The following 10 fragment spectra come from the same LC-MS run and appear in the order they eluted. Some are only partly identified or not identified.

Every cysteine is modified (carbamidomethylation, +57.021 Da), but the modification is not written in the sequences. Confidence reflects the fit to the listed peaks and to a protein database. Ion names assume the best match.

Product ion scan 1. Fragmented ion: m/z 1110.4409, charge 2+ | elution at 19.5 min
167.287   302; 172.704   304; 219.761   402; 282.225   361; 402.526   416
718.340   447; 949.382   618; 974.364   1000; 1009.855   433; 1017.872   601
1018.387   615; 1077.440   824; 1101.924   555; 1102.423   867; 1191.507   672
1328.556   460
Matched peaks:
y17++ 974.364
precursor-NH3++ isotope 1102.423
y10 1077.440
y11 1191.507
y9 949.382
y18++ 1017.872
precursor-NH3++ 1101.924
y12 1328.556
y7 718.340
Sequences that fit:
1. GKSPSDCCHNQCAAGCTGPR 0.90
Chemical formula: C83H134N32O32S4 | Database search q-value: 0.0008 | Order not fixed by the main ion series: G1-K2, P4-C8, C12-A13, A14-R20

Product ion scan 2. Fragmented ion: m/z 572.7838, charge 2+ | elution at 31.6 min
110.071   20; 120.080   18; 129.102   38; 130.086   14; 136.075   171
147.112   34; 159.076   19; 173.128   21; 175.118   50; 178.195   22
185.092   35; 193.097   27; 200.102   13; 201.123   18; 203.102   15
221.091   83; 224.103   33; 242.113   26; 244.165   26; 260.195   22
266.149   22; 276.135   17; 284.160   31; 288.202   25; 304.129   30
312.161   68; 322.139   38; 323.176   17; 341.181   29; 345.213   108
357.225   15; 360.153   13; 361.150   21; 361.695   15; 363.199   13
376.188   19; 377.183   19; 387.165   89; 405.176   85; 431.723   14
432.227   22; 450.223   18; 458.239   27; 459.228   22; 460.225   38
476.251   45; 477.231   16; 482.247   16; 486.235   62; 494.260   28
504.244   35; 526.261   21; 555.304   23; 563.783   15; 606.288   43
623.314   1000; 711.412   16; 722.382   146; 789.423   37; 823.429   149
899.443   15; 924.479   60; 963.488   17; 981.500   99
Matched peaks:
y5 623.314
immonium Y 136.075
y7 823.429
y6 722.382
y9 981.500
b4-H2O 405.176
b2 221.091
y5++ 312.161
y8 924.479
y1 175.118
y5-NH3 606.288
b3 322.139
internal TT-H2O 185.092
b5-H2O 504.244
b3-H2O 304.129
a2 193.097
y4 526.261
internal TV-CO 173.128
internal GT 159.076
internal TV 201.123
y9-H2O 963.488
y9-H2O++ 482.247
internal TT 203.102
precursor-H2O++ 563.783
y6++ 361.695
y3 363.199
Sequences that fit:
1. YGTTVPYTSR 0.99
Chemical formula: C51H77N13O17 | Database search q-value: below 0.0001 | Order not fixed by the main ion series: T8-S9

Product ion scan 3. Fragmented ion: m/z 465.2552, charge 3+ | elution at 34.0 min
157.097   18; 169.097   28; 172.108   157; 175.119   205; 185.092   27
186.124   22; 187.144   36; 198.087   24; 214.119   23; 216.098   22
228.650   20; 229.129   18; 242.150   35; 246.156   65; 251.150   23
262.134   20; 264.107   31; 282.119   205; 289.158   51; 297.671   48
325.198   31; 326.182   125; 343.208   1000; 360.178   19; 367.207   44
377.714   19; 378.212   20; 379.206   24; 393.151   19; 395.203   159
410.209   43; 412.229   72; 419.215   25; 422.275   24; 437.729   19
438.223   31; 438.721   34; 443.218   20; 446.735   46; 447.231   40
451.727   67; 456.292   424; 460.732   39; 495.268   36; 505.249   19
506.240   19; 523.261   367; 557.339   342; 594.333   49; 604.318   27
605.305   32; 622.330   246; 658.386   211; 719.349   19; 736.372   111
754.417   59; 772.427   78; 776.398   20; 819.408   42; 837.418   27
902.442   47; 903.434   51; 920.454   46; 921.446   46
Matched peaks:
y3 343.208
y4 456.292
b5 523.261
y5 557.339
b6 622.330
y6 658.386
y1 175.119
b3 282.119
b4 395.203
y3++ 172.108
y3-NH3 326.182
b7 736.372
y7 772.427
y2 246.156
y7-H2O 754.417
a6 594.333
b9-H2O 920.454
b9-NH3 921.446
a4 367.207
b8-H2O++ 410.209
b8-H2O 819.408
b9-H2O++ 460.732
a5 495.268
internal LQ 242.150
b6-NH3 605.305
y3-H2O 325.198
b3-H2O 264.107
internal PA 169.097
b6-H2O 604.318
b8 837.418
b8++ 419.215
internal NT-H2O 198.087
internal HLQ 379.206
internal VN 214.119
internal HL 251.150
internal NT 216.098
internal VN-CO 186.124
b5++ 262.134
y4++ 228.650
y7-H2O++ 377.714
b5-NH3 506.240
b7-NH3 719.349
b7-NH3++ 360.178
b5-H2O 505.249
y2-NH3 229.129
Sequences that fit:
1. SGHLQVNTTLPAR 0.99
Chemical formula: C59H100N20O19 | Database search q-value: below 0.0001 | Order not fixed by the main ion series: S1-H3

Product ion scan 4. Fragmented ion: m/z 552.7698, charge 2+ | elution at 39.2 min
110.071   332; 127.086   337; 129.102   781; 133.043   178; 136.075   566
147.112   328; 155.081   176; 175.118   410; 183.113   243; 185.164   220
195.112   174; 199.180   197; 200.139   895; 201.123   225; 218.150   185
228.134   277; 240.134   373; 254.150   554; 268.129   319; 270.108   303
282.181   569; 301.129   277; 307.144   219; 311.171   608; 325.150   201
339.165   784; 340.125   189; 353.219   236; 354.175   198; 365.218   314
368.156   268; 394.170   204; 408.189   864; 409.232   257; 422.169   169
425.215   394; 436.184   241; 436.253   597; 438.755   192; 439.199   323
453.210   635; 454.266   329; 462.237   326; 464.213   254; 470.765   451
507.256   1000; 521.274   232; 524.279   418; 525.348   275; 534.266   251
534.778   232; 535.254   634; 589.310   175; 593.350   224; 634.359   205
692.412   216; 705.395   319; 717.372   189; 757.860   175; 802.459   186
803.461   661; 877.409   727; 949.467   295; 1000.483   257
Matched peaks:
a2 200.139
y1-H2O 129.102
y7 877.409
y1 147.112
b2 228.134
y2-NH3 201.123
y6 717.372
y2 218.150
immonium C(cam) 133.043
y5 589.310
Sequences that fit:
1. NLCQELEAK 0.90
Chemical formula: C45H77N13O17S | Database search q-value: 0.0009 | Order not fixed by the main ion series: N1-L2, E5-E7

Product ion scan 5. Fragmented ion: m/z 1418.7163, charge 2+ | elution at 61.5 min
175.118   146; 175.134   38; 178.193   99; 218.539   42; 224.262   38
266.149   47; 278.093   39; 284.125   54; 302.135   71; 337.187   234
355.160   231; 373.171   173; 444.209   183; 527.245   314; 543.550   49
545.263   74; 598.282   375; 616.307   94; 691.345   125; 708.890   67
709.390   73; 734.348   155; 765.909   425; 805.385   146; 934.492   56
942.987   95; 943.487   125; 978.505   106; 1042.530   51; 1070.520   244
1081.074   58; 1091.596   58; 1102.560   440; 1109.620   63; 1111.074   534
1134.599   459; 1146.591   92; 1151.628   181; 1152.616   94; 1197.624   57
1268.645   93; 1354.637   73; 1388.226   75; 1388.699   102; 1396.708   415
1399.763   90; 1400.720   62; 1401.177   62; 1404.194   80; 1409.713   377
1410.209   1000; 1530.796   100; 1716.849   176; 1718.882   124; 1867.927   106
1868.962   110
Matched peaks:
precursor-NH3++ 1410.209
y23++ 1111.074
y10-NH3 1134.599
b13-H2O 1102.560
y15++ 765.909
precursor-H2O++ 1409.713
b7-H2O 598.282
b6-H2O 527.245
internal APPA 337.187
b4-H2O 355.160
b5 444.209
y10 1151.628
b4 373.171
y1 175.118
y19++ isotope 943.487
y20++ 978.505
y19-NH3 1867.927
y15 1530.796
y19++ 942.987
y5-NH3 616.307
y24++ 1146.591
b6 545.263
b3 302.135
b3-H2O 284.125
internal APP 266.149
Sequences that fit:
1. (+42.01)-SATAATAPPAAPAGEGGPPAPPPNLTSNRR 0.90
Chemical formula: C121H194N38O41 | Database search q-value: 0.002 | Order not fixed by the main ion series: S1-T3, P8-A10, P12-E15, G16-A20, P21-R29

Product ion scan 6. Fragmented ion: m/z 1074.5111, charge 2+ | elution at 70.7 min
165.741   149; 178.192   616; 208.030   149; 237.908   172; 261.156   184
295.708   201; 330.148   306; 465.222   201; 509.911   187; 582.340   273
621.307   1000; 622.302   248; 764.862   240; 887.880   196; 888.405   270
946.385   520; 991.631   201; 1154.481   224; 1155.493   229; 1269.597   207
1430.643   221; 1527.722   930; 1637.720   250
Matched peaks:
b5 621.307
y13 1527.722
internal PTM 330.148
y5 582.340
b14 1637.720
y12 1430.643
y2 261.156
Sequences that fit:
1. KPTMYPPWDSTFDAHINK 0.90
Chemical formula: C99H142N24O28S | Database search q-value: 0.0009 | Order not fixed by the main ion series: K1-Y5, P7-D13, H15-I16, N17-K18

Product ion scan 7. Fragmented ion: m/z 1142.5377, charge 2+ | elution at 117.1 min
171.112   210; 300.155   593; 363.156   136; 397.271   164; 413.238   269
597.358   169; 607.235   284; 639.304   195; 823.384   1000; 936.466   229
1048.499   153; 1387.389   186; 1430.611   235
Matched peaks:
y7 823.384
b3 300.155
b4 413.238
y12 1430.611
y8 936.466
b2 171.112
y5 639.304
b6 597.358
Sequences that fit:
1. AVEILAQEMM(+15.99)TDLPSSFEEK 0.55
2. AVEILAQEM(+15.99)MTDLPSSFEEK 0.35

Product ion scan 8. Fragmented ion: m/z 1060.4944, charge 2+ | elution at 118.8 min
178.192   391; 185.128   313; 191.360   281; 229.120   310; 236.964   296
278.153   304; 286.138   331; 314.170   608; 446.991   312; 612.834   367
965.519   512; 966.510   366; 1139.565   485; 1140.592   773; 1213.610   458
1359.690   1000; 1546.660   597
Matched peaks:
b3 314.170
y12 1546.660
b2 185.128
y2 278.153
Sequences that fit:
1. LAEFIDFLDKNDEEYMK 0.90
Chemical formula: C96H142N20O32S | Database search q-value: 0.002 | Order not fixed by the main ion series: L1-A2, F4-I5, D6-Y15, M16-K17

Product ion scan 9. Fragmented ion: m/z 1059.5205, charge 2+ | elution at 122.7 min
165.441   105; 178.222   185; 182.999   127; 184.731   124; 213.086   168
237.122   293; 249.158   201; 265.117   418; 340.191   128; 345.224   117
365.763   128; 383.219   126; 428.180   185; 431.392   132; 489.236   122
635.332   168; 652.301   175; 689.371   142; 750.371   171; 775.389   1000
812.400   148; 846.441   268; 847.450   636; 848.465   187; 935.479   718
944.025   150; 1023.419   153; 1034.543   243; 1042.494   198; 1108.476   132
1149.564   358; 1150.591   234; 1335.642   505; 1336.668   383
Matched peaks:
y11 935.479
y14 1335.642
b2 265.117
y13 1149.564
a2 237.122
y12 1034.543
b3 428.180
b5-H2O 652.301
y7 635.332
Sequences that fit:
1. TYYIELWDVGGSVGSASSVK 0.90
Chemical formula: C96H144N22O32 | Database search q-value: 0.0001 | Order not fixed by the main ion series: T1-Y2, I4-L6, G10-V13, G14-K20

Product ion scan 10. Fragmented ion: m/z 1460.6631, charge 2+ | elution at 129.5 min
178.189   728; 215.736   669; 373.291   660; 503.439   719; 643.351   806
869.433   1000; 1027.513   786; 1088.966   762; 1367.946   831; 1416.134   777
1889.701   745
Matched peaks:
y9 869.433
y7 643.351
y11 1027.513
Sequences that fit:
1. WNSNDFIDAFASPVEAEGTPEPGAEAAK 0.60

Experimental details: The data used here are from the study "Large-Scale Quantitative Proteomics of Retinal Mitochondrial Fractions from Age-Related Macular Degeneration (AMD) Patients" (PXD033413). The sample analysed here came from Homo sapiens. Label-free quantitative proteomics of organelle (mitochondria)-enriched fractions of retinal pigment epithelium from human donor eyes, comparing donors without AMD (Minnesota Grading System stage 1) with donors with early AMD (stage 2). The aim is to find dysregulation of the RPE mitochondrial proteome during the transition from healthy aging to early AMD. Experimental condition: material: retinal pigment epithelium, organelle-enriched fraction; clinical group: early AMD (Minnesota Grading System stage 2). Digestion protease: trypsin. For these measurements the instrument was Orbitrap Fusion Lumos.